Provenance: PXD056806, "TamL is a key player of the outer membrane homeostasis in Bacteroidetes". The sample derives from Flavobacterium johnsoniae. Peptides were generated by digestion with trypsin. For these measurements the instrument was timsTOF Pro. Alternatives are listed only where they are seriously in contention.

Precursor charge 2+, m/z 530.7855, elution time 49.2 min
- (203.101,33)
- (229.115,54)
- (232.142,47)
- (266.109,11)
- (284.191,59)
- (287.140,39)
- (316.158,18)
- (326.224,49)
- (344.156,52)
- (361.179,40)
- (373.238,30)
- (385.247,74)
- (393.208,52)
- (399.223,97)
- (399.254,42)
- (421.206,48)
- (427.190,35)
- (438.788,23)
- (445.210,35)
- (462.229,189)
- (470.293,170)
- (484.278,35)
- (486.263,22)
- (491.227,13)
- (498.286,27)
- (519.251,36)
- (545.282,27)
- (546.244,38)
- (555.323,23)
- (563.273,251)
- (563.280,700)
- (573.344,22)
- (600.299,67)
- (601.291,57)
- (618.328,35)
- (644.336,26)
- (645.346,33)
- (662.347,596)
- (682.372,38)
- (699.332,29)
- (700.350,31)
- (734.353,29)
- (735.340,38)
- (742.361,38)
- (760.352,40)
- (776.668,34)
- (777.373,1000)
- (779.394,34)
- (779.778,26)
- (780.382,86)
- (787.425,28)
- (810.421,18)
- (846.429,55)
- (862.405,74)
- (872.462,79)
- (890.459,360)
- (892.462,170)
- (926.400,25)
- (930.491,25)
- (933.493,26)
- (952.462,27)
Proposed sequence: GLLDVTTEGR (prob. 99%)
Mods: none
Chemical formula: C44H77N13O17
Theoretical neutral mass: 1059.5560 Da
Error: +0.4 ppm
Intensity explained: 63%
Order taken from the database: G1-L2, G9-R10
Fragment ions: 203.101 = internal TT; 232.142 = y2+; 344.156 = y3-NH3+; 361.179 = y3+; 399.223 = b4+; 445.210 = y4-NH3+; 462.229 = y4+; 470.293 = a5+; 498.286 = b5+; 546.244 = y5-NH3+; 563.280 = y5+; 644.336 = y6-H2O+; 662.347 = y6+; 682.372 = b7-H2O+; 760.352 = y7-NH3+; 777.373 = y7+; 890.459 = y8+